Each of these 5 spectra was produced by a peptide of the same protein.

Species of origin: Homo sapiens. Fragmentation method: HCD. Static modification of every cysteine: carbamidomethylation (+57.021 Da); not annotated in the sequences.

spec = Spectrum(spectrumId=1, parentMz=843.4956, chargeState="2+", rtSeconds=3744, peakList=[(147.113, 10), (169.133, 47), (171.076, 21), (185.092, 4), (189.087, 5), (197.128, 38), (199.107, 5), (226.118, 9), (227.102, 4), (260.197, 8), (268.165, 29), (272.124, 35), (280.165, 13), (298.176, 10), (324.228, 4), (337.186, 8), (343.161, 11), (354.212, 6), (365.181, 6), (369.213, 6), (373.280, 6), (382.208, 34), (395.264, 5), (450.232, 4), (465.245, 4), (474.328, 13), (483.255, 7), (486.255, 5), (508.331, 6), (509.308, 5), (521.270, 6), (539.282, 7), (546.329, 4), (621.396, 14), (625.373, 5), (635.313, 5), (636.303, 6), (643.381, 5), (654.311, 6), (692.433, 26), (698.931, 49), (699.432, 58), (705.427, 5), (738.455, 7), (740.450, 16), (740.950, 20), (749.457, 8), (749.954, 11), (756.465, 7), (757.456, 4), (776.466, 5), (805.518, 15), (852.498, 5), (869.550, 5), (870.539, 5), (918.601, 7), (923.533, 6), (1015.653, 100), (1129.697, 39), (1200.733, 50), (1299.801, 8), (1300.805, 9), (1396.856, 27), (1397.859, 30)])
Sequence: STTPVANPLLAFTLIK
ID confidence: 99%
Fragment matches: 147.113 = y1; 169.133 = PV-CO internal; 171.076 = b2-H2O; 189.087 = b2; 197.128 = PV internal; 199.107 = TP internal; 260.197 = y2; 268.165 = PVA internal; 272.124 = b3-H2O; 280.165 = TPV-H2O internal; 298.176 = TPV internal; 324.228 = PLL internal; 369.213 = TPVA internal; 373.280 = y3; 382.208 = PVAN internal; 395.264 = PLLA internal; 474.328 = y4; 486.255 = b5; 508.331 = y9^2; 539.282 = b6-H2O; 621.396 = y5; 643.381 = PLLAFT internal; 654.311 = b7-NH3; 692.433 = y6; 698.931 = y13^2; 699.432 = y13^2 isotope; 740.450 = y14-H2O^2; 740.950 = y14-H2O^2 isotope; 749.457 = y14^2; 749.954 = y14^2 isotope; 805.518 = y7; 918.601 = y8; 1015.653 = y9; 1129.697 = y10; 1200.733 = y11; 1299.801 = y12; 1300.805 = y12 isotope; 1396.856 = y13; 1397.859 = y13 isotope

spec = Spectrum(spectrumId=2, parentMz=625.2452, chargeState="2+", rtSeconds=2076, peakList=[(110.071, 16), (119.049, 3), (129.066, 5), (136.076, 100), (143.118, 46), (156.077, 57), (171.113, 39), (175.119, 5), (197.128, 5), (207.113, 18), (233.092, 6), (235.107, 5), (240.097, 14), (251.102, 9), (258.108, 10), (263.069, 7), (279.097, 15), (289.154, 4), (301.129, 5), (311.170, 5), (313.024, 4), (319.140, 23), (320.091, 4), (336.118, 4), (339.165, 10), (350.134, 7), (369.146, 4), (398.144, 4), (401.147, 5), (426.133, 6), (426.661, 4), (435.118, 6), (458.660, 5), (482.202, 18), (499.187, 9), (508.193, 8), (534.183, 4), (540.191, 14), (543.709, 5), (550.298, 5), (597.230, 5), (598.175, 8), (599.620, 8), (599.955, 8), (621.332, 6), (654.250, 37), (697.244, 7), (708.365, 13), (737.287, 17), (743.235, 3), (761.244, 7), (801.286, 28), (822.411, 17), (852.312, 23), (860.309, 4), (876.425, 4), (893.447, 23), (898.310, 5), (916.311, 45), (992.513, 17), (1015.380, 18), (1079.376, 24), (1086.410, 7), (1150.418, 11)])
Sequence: VAYDM(+15.99)GDYYH
ID confidence: 99%
Fragment matches: 110.071 = immonium H; 136.076 = immonium Y; 143.118 = a2; 156.077 = y1; 171.113 = b2; 207.113 = AY-CO internal; 235.107 = AY internal; 251.102 = YD-CO internal; 263.069 = DM(+15.99) internal; 279.097 = YD internal; 301.129 = y2-H2O; 319.140 = y2; 320.091 = DM(+15.99)G internal; 336.118 = GDY internal; 350.134 = AYD internal; 369.146 = y6-CH4SO^2; 401.147 = y6^2; 426.133 = YDM(+15.99) internal; 426.661 = y7-CH4SO^2; 435.118 = DM(+15.99)GD internal; 458.660 = y7^2; 482.202 = y3; 508.193 = y8-CH4SO^2; 540.191 = y8^2; 597.230 = y4; 654.250 = y5; 737.287 = y6-CH4SO; 801.286 = y6; 852.312 = y7-CH4SO; 898.310 = y7-H2O; 916.311 = y7; 1015.380 = y8-CH4SO; 1079.376 = y8; 1086.410 = y9-CH4SO; 1150.418 = y9

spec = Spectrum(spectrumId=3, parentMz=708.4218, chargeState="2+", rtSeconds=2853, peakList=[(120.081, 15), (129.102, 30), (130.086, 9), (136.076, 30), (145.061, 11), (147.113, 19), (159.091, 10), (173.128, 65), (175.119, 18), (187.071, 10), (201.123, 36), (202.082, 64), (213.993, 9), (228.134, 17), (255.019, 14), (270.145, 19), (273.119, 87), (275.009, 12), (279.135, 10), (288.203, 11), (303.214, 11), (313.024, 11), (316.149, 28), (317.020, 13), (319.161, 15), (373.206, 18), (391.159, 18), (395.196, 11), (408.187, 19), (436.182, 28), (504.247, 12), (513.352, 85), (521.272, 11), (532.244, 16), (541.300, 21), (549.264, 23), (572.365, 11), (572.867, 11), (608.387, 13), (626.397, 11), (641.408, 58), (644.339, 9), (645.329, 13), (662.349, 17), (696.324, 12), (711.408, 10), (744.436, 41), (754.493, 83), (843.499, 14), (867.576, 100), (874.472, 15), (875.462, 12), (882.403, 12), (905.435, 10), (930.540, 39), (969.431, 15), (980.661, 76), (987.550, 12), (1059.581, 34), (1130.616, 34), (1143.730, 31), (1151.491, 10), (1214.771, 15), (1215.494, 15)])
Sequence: SNAYLLLQPIRK
ID confidence: 99%
Fragment matches: 129.102 = y1-H2O; 130.086 = y1-NH3; 136.076 = immonium Y; 147.113 = y1; 202.082 = b2; 273.119 = b3; 303.214 = y2; 408.187 = a4; 436.182 = b4; 513.352 = y4; 521.272 = a5; 532.244 = b5-NH3; 549.264 = b5; 572.365 = y9^2; 572.867 = y9^2 isotope; 641.408 = y5; 644.339 = b6-H2O; 645.329 = b6-NH3; 662.349 = b6; 754.493 = y6; 867.576 = y7; 980.661 = y8; 1143.730 = y9; 1214.771 = y10

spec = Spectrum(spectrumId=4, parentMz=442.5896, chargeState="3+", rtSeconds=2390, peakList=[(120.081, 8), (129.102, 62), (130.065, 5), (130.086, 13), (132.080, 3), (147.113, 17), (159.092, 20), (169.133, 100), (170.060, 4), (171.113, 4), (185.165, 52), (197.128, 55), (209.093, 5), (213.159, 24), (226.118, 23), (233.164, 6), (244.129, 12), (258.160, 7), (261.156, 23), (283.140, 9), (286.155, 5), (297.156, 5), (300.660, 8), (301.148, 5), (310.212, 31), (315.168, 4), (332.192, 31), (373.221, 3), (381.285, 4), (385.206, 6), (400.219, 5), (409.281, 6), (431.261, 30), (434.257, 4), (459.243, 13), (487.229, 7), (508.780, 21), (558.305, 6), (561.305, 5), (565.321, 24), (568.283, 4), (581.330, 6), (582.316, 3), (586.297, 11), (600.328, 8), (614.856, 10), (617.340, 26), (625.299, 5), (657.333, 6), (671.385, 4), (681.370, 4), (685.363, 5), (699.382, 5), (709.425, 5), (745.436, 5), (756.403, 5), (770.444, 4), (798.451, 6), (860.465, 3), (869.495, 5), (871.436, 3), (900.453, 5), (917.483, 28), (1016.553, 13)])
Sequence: PVLVGDKWVANK
ID confidence: 99%
Fragment matches: 129.102 = y1-H2O; 130.086 = y1-NH3; 147.113 = y1; 159.092 = immonium W; 169.133 = a2; 171.113 = VA internal; 185.165 = VL-CO internal; 197.128 = b2; 213.159 = VL internal; 244.129 = y2-NH3; 258.160 = WV-CO internal; 261.156 = y2; 286.155 = WV internal; 300.660 = y5-NH3^2; 301.148 = GDK internal; 310.212 = b3; 315.168 = y3-NH3; 332.192 = y3; 373.221 = y6^2; 381.285 = a4; 385.206 = LVGD internal; 400.219 = VGDK internal; 409.281 = b4; 431.261 = y4; 459.243 = y8^2; 487.229 = GDKW internal; 508.780 = y9^2; 565.321 = y10^2; 581.330 = b6; 614.856 = y11^2; 617.340 = y5; 709.425 = b7; 745.436 = y6; 860.465 = y7; 900.453 = y8-NH3; 917.483 = y8; 1016.553 = y9

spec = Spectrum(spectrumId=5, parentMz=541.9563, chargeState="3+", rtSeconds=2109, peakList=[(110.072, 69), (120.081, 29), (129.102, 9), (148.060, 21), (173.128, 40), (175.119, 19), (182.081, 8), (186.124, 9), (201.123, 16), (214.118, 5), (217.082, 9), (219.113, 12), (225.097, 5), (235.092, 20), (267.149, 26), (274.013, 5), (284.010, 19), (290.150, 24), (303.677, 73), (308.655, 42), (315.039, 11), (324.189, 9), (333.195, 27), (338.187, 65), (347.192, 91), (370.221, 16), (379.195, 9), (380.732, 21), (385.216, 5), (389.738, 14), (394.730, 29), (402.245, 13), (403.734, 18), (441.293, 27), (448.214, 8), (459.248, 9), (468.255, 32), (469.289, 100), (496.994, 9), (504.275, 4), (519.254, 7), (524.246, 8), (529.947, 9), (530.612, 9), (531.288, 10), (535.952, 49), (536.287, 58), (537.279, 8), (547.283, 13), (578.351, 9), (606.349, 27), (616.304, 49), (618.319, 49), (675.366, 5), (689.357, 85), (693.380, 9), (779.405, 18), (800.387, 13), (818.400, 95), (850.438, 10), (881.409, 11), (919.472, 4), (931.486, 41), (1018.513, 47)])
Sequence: RNVVHSLEASENIR
ID confidence: 99%
Fragment matches: 110.072 = immonium H; 173.128 = SL-CO internal; 175.119 = y1; 186.124 = NV-CO internal; 201.123 = SL internal; 214.118 = NV internal; 217.082 = SE internal; 225.097 = HS internal; 303.677 = b5^2; 338.187 = b6-H2O^2; 347.192 = b6^2; 370.221 = b3; 385.216 = y3-NH3; 394.730 = b7-H2O^2; 402.245 = y3; 403.734 = b7^2; 441.293 = a4; 459.248 = b8-H2O^2; 468.255 = b8^2; 469.289 = b4; 531.288 = y4; 535.952 = parent-H2O^3; 536.287 = parent-NH3^3; 578.351 = a5; 606.349 = b5; 618.319 = y5; 675.366 = b6-H2O; 689.357 = y6; 693.380 = b6; 800.387 = y7-H2O; 818.400 = y7; 931.486 = y8; 1018.513 = y9

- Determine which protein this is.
  Prolyl 4-hydroxylase subunit alpha-3 (P4HA3, Q7Z4N8).

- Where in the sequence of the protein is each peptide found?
  STTPVANPLLAFTLIK (79-94), RNVVHSLEASENIR (101-114), VAYDMGDYYH (190-199), SNAYLLLQPIRK (328-339), PVLVGDKWVANK (514-525).

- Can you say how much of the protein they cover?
  Coverage: 64 of 544 residues, 12%.